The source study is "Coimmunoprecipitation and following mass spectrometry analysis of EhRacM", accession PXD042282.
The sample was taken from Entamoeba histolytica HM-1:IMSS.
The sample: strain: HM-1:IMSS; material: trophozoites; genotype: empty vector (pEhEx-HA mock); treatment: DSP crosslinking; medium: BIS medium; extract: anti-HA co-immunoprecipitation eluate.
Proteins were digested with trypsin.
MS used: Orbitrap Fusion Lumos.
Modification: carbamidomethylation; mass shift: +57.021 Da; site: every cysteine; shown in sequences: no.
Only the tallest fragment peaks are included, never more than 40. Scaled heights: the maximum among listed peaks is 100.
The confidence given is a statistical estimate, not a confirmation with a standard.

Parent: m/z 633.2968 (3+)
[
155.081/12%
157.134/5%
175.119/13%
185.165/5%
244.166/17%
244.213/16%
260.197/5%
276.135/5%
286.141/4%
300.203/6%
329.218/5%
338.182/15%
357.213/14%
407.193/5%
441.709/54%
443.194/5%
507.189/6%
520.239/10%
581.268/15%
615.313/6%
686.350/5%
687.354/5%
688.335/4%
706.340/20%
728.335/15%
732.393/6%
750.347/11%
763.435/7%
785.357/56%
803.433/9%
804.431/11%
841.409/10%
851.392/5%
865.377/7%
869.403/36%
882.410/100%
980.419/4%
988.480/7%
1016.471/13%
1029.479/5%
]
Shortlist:
  KYDLEGYFPGFNEYR (secure)
Formula: C90H120N20O26 | Monoisotopic mass: 1896.8683 Da | Error: +0.2 ppm | Intensity explained: 70% | Cleavages seen: 9 of 14 | Residues whose order the peaks leave open: K1-D3, L4-G6, N12-E13
Identified fragments: 175.119 is y1, 338.182 is y2, 581.268 is y4, 728.335 is y5, 785.357 is y6, 882.410 is y7, 441.709 is y7 2+, 1029.479 is y8, 407.193 is b3, 706.340 is b6, 869.403 is b7, 1016.471 is b8, 865.377 is y7-NH3, 688.335 is b6-H2O, 851.392 is b7-H2O, 841.409 is a7, 988.480 is a8, 155.081 is int. PG
Probable second peptide in the scan: KDFELVAINDPFM[Oxidation]DPK (3+, m/z 632.31): 244.166 is y2, 520.239 is b4, 732.393 is b6, 750.347 is y6, 803.433 is b7